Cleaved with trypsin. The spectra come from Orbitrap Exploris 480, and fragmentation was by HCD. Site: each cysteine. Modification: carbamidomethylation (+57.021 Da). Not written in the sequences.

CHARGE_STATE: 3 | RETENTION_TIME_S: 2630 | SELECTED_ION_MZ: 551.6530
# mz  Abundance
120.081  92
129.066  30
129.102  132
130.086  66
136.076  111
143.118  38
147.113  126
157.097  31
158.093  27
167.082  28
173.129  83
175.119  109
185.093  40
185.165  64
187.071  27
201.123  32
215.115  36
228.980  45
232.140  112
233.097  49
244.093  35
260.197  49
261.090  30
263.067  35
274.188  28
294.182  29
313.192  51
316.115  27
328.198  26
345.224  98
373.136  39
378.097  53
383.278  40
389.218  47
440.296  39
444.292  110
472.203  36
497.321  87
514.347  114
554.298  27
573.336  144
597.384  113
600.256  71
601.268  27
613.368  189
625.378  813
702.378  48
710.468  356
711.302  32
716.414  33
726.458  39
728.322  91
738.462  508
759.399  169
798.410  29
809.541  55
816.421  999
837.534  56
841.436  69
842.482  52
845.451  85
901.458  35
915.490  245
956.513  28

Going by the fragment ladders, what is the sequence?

Neutral precursor mass: 1651.937 Da, from m/z 551.6530 at charge 3+.

y ladder from the C-terminus, baseline water + proton = 19.018:
y1 175.119: +156.101 = R
y2 232.140: +57.021 = G
y3 345.224: +113.084 = L/I
y4 444.292: +99.068 = V
y5 573.336: +129.044 = E
y6 702.378: +129.042 = E
y7 759.399: +57.021 = G
y8 816.421: +57.022 = G
y9 915.490: +99.069 = V
MH+ exceeds the last y ion by 737.45, corresponding to an unresolved gap

b series, reading in from the N-terminus, initial value a proton (1.007):
b(n) 383.278: +382.271 = an unresolved gap
b(n) 440.296: +57.018 = G
b(n) 497.321: +57.025 = G
b(n) 625.378: +128.057 = Q
b(n) 738.462: +113.084 = L/I
b(n) 837.534: +99.072 = V

So far the sequence reads <gap 382.271>GGQLVGGEEVLGR, with masses in place of the unread parts. Each L may be isoleucine.

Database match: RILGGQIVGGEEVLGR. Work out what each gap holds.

382.271: RIL, 382.269 by calculation
Calculated mass 1651.937 Da; observed 1651.937 Da.

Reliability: 0.99
Ion assignments:
- 129.10: int(VG-28)
- 157.10: int(VG)
- 158.09: y1-17
- 175.12: y1
- 187.07: int(GE)
- 215.12: y2-17
- 232.14: y2
- 244.09: int(GGE)
- 313.19: b6^2
- 316.12: int(GEE)
- 328.20: y3-17
- 345.22: y3
- 373.14: int(GGEE)
- 383.28: b3
- 440.30: b4
- 444.29: y4
- 497.32: b5
- 573.34: y5
- 597.38: a6
- 625.38: b6
- 702.38: y6
- 710.47: a7
- 738.46: b7
- 759.40: y7
- 798.41: y8-18
- 809.54: a8
- 816.42: y8
- 837.53: b8
- 915.49: y9